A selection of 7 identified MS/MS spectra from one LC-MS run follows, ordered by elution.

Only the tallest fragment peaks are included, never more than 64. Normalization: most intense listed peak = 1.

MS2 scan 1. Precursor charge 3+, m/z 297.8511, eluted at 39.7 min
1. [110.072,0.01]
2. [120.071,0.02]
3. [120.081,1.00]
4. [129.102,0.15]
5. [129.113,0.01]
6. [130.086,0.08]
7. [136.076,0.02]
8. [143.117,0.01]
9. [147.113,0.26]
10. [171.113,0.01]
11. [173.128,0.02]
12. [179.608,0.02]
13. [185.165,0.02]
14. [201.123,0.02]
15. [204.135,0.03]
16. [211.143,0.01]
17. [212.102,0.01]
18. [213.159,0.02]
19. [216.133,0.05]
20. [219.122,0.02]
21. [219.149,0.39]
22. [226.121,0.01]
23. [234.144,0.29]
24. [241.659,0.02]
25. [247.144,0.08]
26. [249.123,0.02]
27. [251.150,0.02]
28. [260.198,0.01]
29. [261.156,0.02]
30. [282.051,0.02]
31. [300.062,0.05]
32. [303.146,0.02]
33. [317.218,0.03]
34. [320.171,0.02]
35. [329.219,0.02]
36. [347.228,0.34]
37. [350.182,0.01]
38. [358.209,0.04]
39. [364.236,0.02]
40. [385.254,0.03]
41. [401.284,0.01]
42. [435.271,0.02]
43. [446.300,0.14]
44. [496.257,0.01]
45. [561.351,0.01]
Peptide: LHLAVPNK
Probability correct: 0.90
Precursor error: -2.6 ppm
Bonds covered: 6 of 7
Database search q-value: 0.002
Protein's organism: Cricetulus griseus
Matched peaks:
1. [110.072,0.01] = imm H
2. [120.071,0.02] = ?
3. [120.081,1.00] = ?
4. [129.102,0.15] = y1-18
5. [129.113,0.01] = ?
6. [130.086,0.08] = y1-17
7. [136.076,0.02] = ?
8. [143.117,0.01] = ?
9. [147.113,0.26] = y1
10. [171.113,0.01] = ?
11. [173.128,0.02] = ?
12. [179.608,0.02] = y3^2+
13. [185.165,0.02] = ?
14. [201.123,0.02] = ?
15. [204.135,0.03] = ?
16. [211.143,0.01] = ?
17. [212.102,0.01] = ?
18. [213.159,0.02] = ?
19. [216.133,0.05] = ?
20. [219.122,0.02] = ?
21. [219.149,0.39] = ?
22. [226.121,0.01] = ?
23. [234.144,0.29] = ?
24. [241.659,0.02] = ?
25. [247.144,0.08] = ?
26. [249.123,0.02] = ?
27. [251.150,0.02] = b2
28. [260.198,0.01] = ?
29. [261.156,0.02] = y2
30. [282.051,0.02] = ?
31. [300.062,0.05] = ?
32. [303.146,0.02] = ?
33. [317.218,0.03] = ?
34. [320.171,0.02] = ?
35. [329.219,0.02] = ?
36. [347.228,0.34] = ?
37. [350.182,0.01] = ?
38. [358.209,0.04] = y3
39. [364.236,0.02] = b3
40. [385.254,0.03] = ?
41. [401.284,0.01] = ?
42. [435.271,0.02] = b4
43. [446.300,0.14] = ?
44. [496.257,0.01] = ?
45. [561.351,0.01] = ?

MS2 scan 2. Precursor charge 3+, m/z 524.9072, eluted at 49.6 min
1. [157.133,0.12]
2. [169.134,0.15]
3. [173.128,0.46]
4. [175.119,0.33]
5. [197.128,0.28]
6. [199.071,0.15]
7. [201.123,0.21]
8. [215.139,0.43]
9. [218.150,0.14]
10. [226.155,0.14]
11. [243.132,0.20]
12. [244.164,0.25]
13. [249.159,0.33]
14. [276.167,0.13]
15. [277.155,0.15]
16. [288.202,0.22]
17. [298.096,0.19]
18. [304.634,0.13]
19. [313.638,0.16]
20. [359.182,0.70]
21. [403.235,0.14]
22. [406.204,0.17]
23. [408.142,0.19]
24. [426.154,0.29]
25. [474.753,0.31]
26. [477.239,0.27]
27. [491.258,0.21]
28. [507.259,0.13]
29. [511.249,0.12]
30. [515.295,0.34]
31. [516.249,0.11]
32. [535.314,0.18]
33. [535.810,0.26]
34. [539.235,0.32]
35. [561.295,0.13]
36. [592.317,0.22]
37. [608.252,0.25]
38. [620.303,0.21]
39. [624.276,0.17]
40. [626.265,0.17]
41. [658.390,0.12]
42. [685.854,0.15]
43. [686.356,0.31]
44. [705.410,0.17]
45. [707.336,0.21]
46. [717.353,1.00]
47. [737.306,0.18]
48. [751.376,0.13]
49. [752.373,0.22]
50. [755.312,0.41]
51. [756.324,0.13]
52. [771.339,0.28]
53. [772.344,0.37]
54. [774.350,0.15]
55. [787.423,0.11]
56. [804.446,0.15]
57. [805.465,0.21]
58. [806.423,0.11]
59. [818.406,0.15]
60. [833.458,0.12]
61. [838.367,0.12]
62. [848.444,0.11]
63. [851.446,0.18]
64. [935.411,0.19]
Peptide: HC[+57.0215]QLSETPESWAK
Probability correct: 0.99
Precursor error: -2.6 ppm
Bonds covered: 9 of 12
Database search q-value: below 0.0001
Matched peaks:
1. [157.133,0.12] = ?
2. [169.134,0.15] = ?
3. [173.128,0.46] = ?
4. [175.119,0.33] = ?
5. [197.128,0.28] = ?
6. [199.071,0.15] = ?
7. [201.123,0.21] = y2-17
8. [215.139,0.43] = ?
9. [218.150,0.14] = y2
10. [226.155,0.14] = ?
11. [243.132,0.20] = ?
12. [244.164,0.25] = ?
13. [249.159,0.33] = ?
14. [276.167,0.13] = ?
15. [277.155,0.15] = ?
16. [288.202,0.22] = ?
17. [298.096,0.19] = b2
18. [304.634,0.13] = b5-18^2+
19. [313.638,0.16] = b5^2+
20. [359.182,0.70] = y6^2+
21. [403.235,0.14] = ?
22. [406.204,0.17] = ?
23. [408.142,0.19] = b3-18
24. [426.154,0.29] = b3
25. [474.753,0.31] = ?
26. [477.239,0.27] = ?
27. [491.258,0.21] = y4
28. [507.259,0.13] = ?
29. [511.249,0.12] = ?
30. [515.295,0.34] = ?
31. [516.249,0.11] = ?
32. [535.314,0.18] = ?
33. [535.810,0.26] = ?
34. [539.235,0.32] = b4
35. [561.295,0.13] = ?
36. [592.317,0.22] = ?
37. [608.252,0.25] = b5-18
38. [620.303,0.21] = y5
39. [624.276,0.17] = ?
40. [626.265,0.17] = b5
41. [658.390,0.12] = ?
42. [685.854,0.15] = ?
43. [686.356,0.31] = ?
44. [705.410,0.17] = ?
45. [707.336,0.21] = ?
46. [717.353,1.00] = y6
47. [737.306,0.18] = b6-18
48. [751.376,0.13] = ?
49. [752.373,0.22] = ?
50. [755.312,0.41] = b6
51. [756.324,0.13] = ?
52. [771.339,0.28] = ?
53. [772.344,0.37] = ?
54. [774.350,0.15] = ?
55. [787.423,0.11] = ?
56. [804.446,0.15] = ?
57. [805.465,0.21] = ?
58. [806.423,0.11] = ?
59. [818.406,0.15] = y7
60. [833.458,0.12] = ?
61. [838.367,0.12] = ?
62. [848.444,0.11] = ?
63. [851.446,0.18] = ?
64. [935.411,0.19] = b8-18

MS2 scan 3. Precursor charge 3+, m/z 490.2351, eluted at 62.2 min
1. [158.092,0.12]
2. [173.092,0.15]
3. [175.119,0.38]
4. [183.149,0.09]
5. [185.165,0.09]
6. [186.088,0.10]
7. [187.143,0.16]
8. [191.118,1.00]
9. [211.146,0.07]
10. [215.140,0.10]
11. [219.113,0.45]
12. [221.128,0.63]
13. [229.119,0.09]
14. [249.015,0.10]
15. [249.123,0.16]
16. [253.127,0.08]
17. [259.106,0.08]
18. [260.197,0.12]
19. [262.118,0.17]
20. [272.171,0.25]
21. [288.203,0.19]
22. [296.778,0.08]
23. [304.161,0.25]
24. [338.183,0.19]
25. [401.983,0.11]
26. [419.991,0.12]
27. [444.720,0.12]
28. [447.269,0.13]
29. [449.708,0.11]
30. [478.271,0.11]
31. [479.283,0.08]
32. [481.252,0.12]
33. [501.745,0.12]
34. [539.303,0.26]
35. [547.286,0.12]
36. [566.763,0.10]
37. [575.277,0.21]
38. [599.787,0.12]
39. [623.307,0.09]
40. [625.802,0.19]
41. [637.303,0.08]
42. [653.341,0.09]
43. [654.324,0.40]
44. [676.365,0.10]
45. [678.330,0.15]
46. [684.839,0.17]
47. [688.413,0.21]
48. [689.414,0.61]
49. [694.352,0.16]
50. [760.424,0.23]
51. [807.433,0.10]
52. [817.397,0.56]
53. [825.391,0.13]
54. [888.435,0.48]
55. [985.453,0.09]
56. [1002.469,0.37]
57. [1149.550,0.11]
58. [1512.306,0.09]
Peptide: FATFNAYDNHLR
Probability correct: 0.99
Precursor error: -4.1 ppm
Bonds covered: 9 of 11
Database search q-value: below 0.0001
Matched peaks:
1. [158.092,0.12] = y1-17
2. [173.092,0.15] = int(AT)
3. [175.119,0.38] = y1
4. [183.149,0.09] = ?
5. [185.165,0.09] = ?
6. [186.088,0.10] = int(NA)
7. [187.143,0.16] = ?
8. [191.118,1.00] = a2
9. [211.146,0.07] = ?
10. [215.140,0.10] = ?
11. [219.113,0.45] = b2
12. [221.128,0.63] = int(TF-28)
13. [229.119,0.09] = ?
14. [249.015,0.10] = ?
15. [249.123,0.16] = int(TF)
16. [253.127,0.08] = ?
17. [259.106,0.08] = ?
18. [260.197,0.12] = ?
19. [262.118,0.17] = int(FN)
20. [272.171,0.25] = ?
21. [288.203,0.19] = y2
22. [296.778,0.08] = ?
23. [304.161,0.25] = ?
24. [338.183,0.19] = ?
25. [401.983,0.11] = ?
26. [419.991,0.12] = ?
27. [444.720,0.12] = y7^2+
28. [447.269,0.13] = ?
29. [449.708,0.11] = ?
30. [478.271,0.11] = ?
31. [479.283,0.08] = ?
32. [481.252,0.12] = ?
33. [501.745,0.12] = y8^2+
34. [539.303,0.26] = y4
35. [547.286,0.12] = ?
36. [566.763,0.10] = y9-17^2+
37. [575.277,0.21] = y9^2+
38. [599.787,0.12] = ?
39. [623.307,0.09] = ?
40. [625.802,0.19] = y10^2+
41. [637.303,0.08] = y5-17
42. [653.341,0.09] = ?
43. [654.324,0.40] = y5
44. [676.365,0.10] = ?
45. [678.330,0.15] = ?
46. [684.839,0.17] = ?
47. [688.413,0.21] = ?
48. [689.414,0.61] = ?
49. [694.352,0.16] = ?
50. [760.424,0.23] = ?
51. [807.433,0.10] = ?
52. [817.397,0.56] = y6
53. [825.391,0.13] = ?
54. [888.435,0.48] = y7
55. [985.453,0.09] = y8-17
56. [1002.469,0.37] = y8
57. [1149.550,0.11] = y9
58. [1512.306,0.09] = ?

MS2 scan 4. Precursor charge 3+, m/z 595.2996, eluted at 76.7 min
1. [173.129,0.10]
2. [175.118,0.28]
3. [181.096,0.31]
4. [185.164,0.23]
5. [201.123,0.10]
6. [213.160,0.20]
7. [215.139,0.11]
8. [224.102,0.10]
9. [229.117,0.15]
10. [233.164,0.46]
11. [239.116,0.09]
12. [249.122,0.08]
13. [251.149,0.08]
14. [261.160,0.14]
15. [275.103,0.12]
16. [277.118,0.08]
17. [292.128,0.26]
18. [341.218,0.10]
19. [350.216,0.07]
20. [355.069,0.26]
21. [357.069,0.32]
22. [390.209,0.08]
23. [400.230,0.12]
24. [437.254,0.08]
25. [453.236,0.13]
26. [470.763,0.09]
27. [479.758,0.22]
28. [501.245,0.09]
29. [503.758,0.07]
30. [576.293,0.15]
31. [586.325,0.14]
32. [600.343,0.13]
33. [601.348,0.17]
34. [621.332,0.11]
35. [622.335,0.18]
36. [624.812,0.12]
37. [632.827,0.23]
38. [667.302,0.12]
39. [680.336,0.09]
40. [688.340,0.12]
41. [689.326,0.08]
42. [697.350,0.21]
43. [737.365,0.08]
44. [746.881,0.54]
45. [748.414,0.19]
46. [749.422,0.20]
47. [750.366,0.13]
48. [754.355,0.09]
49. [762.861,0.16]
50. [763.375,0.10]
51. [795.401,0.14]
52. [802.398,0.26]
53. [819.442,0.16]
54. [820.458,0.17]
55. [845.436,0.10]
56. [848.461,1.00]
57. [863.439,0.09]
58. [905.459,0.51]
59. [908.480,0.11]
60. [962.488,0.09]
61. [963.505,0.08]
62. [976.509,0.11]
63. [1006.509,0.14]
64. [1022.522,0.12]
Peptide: YQVELENLKDDYVR
Probability correct: 0.99
Precursor error: -1.0 ppm
Bonds covered: 9 of 13
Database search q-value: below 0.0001
Protein's organism: Cricetulus griseus
Matched peaks:
1. [173.129,0.10] = ?
2. [175.118,0.28] = y1
3. [181.096,0.31] = ?
4. [185.164,0.23] = ?
5. [201.123,0.10] = ?
6. [213.160,0.20] = ?
7. [215.139,0.11] = ?
8. [224.102,0.10] = ?
9. [229.117,0.15] = ?
10. [233.164,0.46] = ?
11. [239.116,0.09] = ?
12. [249.122,0.08] = ?
13. [251.149,0.08] = ?
14. [261.160,0.14] = ?
15. [275.103,0.12] = b2-17
16. [277.118,0.08] = ?
17. [292.128,0.26] = b2
18. [341.218,0.10] = ?
19. [350.216,0.07] = ?
20. [355.069,0.26] = ?
21. [357.069,0.32] = ?
22. [390.209,0.08] = ?
23. [400.230,0.12] = ?
24. [437.254,0.08] = y3
25. [453.236,0.13] = ?
26. [470.763,0.09] = ?
27. [479.758,0.22] = ?
28. [501.245,0.09] = ?
29. [503.758,0.07] = ?
30. [576.293,0.15] = ?
31. [586.325,0.14] = ?
32. [600.343,0.13] = ?
33. [601.348,0.17] = ?
34. [621.332,0.11] = ?
35. [622.335,0.18] = ?
36. [624.812,0.12] = ?
37. [632.827,0.23] = y10^2+
38. [667.302,0.12] = y5
39. [680.336,0.09] = ?
40. [688.340,0.12] = y11-18^2+
41. [689.326,0.08] = ?
42. [697.350,0.21] = y11^2+
43. [737.365,0.08] = ?
44. [746.881,0.54] = y12^2+
45. [748.414,0.19] = ?
46. [749.422,0.20] = ?
47. [750.366,0.13] = ?
48. [754.355,0.09] = ?
49. [762.861,0.16] = ?
50. [763.375,0.10] = ?
51. [795.401,0.14] = y6
52. [802.398,0.26] = y13-17^2+
53. [819.442,0.16] = ?
54. [820.458,0.17] = ?
55. [845.436,0.10] = ?
56. [848.461,1.00] = ?
57. [863.439,0.09] = ?
58. [905.459,0.51] = ?
59. [908.480,0.11] = y7
60. [962.488,0.09] = ?
61. [963.505,0.08] = ?
62. [976.509,0.11] = ?
63. [1006.509,0.14] = ?
64. [1022.522,0.12] = y8

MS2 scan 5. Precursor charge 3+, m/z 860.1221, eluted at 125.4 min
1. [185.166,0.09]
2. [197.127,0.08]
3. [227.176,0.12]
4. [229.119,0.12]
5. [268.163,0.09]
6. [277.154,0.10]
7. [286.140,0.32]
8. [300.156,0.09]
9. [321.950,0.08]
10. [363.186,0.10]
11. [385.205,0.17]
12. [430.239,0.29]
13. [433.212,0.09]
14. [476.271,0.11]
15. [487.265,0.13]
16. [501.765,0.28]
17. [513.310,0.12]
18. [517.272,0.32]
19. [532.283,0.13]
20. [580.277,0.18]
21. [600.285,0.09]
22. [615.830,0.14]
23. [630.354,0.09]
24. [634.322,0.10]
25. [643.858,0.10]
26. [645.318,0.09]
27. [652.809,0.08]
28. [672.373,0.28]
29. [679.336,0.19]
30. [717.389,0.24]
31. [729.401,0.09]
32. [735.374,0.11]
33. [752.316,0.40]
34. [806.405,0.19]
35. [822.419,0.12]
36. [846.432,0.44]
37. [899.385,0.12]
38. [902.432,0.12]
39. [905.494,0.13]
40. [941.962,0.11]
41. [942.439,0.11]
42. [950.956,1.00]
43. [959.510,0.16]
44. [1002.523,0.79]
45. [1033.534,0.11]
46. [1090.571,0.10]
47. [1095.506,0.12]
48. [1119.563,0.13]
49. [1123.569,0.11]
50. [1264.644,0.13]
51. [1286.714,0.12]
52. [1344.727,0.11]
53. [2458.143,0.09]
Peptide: IIPNHELVGELAGLYLESISPSAR
Probability correct: 0.90
Precursor error: -13.9 ppm
Bonds covered: 10 of 23
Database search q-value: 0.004
Protein's organism: Cricetulus griseus
Matched peaks:
1. [185.166,0.09] = ?
2. [197.127,0.08] = ?
3. [227.176,0.12] = b2
4. [229.119,0.12] = ?
5. [268.163,0.09] = ?
6. [277.154,0.10] = ?
7. [286.140,0.32] = int(VGE)
8. [300.156,0.09] = int(GEL)
9. [321.950,0.08] = ?
10. [363.186,0.10] = ?
11. [385.205,0.17] = int(SISP)
12. [430.239,0.29] = y4
13. [433.212,0.09] = ?
14. [476.271,0.11] = ?
15. [487.265,0.13] = ?
16. [501.765,0.28] = ?
17. [513.310,0.12] = ?
18. [517.272,0.32] = y5
19. [532.283,0.13] = ?
20. [580.277,0.18] = ?
21. [600.285,0.09] = ?
22. [615.830,0.14] = ?
23. [630.354,0.09] = y6
24. [634.322,0.10] = ?
25. [643.858,0.10] = b12^2+
26. [645.318,0.09] = ?
27. [652.809,0.08] = ?
28. [672.373,0.28] = b13^2+
29. [679.336,0.19] = ?
30. [717.389,0.24] = y7
31. [729.401,0.09] = ?
32. [735.374,0.11] = ?
33. [752.316,0.40] = ?
34. [806.405,0.19] = ?
35. [822.419,0.12] = ?
36. [846.432,0.44] = y8
37. [899.385,0.12] = ?
38. [902.432,0.12] = ?
39. [905.494,0.13] = ?
40. [941.962,0.11] = ?
41. [942.439,0.11] = ?
42. [950.956,1.00] = ?
43. [959.510,0.16] = y9
44. [1002.523,0.79] = y19^2+
45. [1033.534,0.11] = ?
46. [1090.571,0.10] = ?
47. [1095.506,0.12] = ?
48. [1119.563,0.13] = y21-17^2+
49. [1123.569,0.11] = ?
50. [1264.644,0.13] = ?
51. [1286.714,0.12] = b12
52. [1344.727,0.11] = ?
53. [2458.143,0.09] = ?

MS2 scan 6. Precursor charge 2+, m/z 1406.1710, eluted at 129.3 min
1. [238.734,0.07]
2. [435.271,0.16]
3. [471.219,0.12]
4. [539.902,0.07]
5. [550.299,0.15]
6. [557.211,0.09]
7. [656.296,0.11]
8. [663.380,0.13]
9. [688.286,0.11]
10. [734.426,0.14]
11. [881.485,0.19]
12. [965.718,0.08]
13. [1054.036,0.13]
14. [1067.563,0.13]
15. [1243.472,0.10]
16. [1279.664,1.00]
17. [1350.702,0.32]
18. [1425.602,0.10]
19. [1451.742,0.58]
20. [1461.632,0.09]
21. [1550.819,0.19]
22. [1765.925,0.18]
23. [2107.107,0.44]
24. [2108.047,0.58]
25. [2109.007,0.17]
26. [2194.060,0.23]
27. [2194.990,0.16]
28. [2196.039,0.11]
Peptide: NSSSLESPEDSQVTAPDSVFALDFLR
Probability correct: 0.90
Precursor error: +1.0 ppm
Bonds covered: 11 of 25
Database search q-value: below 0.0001
Matched peaks:
1. [238.734,0.07] = ?
2. [435.271,0.16] = y3
3. [471.219,0.12] = b5-18
4. [539.902,0.07] = ?
5. [550.299,0.15] = y4
6. [557.211,0.09] = ?
7. [656.296,0.11] = ?
8. [663.380,0.13] = y5
9. [688.286,0.11] = b7-17
10. [734.426,0.14] = y6
11. [881.485,0.19] = y7
12. [965.718,0.08] = ?
13. [1054.036,0.13] = ?
14. [1067.563,0.13] = ?
15. [1243.472,0.10] = ?
16. [1279.664,1.00] = y11
17. [1350.702,0.32] = y12
18. [1425.602,0.10] = ?
19. [1451.742,0.58] = y13
20. [1461.632,0.09] = b14
21. [1550.819,0.19] = y14
22. [1765.925,0.18] = y16
23. [2107.107,0.44] = ?
24. [2108.047,0.58] = ?
25. [2109.007,0.17] = ?
26. [2194.060,0.23] = y20
27. [2194.990,0.16] = ?
28. [2196.039,0.11] = ?

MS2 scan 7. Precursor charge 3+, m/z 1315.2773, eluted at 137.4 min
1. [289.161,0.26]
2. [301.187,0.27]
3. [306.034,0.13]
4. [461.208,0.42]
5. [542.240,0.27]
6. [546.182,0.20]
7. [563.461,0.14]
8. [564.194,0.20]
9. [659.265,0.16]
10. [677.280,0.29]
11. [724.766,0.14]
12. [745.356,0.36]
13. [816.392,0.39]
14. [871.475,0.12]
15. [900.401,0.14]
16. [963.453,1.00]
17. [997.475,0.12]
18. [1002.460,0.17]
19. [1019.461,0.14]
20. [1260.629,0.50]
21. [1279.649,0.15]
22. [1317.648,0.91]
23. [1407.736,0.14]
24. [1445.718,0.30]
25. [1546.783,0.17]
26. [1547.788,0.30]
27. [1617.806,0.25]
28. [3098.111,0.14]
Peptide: EDSTMILQTGQEIMELDTSGFATQGPTVFAGNIGDNR
Probability correct: 0.90
Precursor error: -3.8 ppm
Bonds covered: 12 of 36
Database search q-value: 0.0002
Matched peaks:
1. [289.161,0.26] = y2
2. [301.187,0.27] = ?
3. [306.034,0.13] = ?
4. [461.208,0.42] = y4
5. [542.240,0.27] = ?
6. [546.182,0.20] = b5-18
7. [563.461,0.14] = ?
8. [564.194,0.20] = b5
9. [659.265,0.16] = b6-18
10. [677.280,0.29] = b6
11. [724.766,0.14] = ?
12. [745.356,0.36] = y7
13. [816.392,0.39] = y8
14. [871.475,0.12] = ?
15. [900.401,0.14] = b8-18
16. [963.453,1.00] = y9
17. [997.475,0.12] = ?
18. [1002.460,0.17] = ?
19. [1019.461,0.14] = b9
20. [1260.629,0.50] = y12
21. [1279.649,0.15] = ?
22. [1317.648,0.91] = y13
23. [1407.736,0.14] = ?
24. [1445.718,0.30] = y14
25. [1546.783,0.17] = ?
26. [1547.788,0.30] = ?
27. [1617.806,0.25] = y16
28. [3098.111,0.14] = ?

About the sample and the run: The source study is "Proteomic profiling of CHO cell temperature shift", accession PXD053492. Organism of origin: Cricetulus griseus. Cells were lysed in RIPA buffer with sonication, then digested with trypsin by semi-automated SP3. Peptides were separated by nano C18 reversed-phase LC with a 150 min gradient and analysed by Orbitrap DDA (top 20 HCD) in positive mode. Recorded for this sample: strain: CHO-K1 (monoclonal antibody producing); material: cells; medium: SFM-II; treatment: 37 °C (no shift). Digest: trypsin. Acquisition: HCD on Orbitrap Eclipse.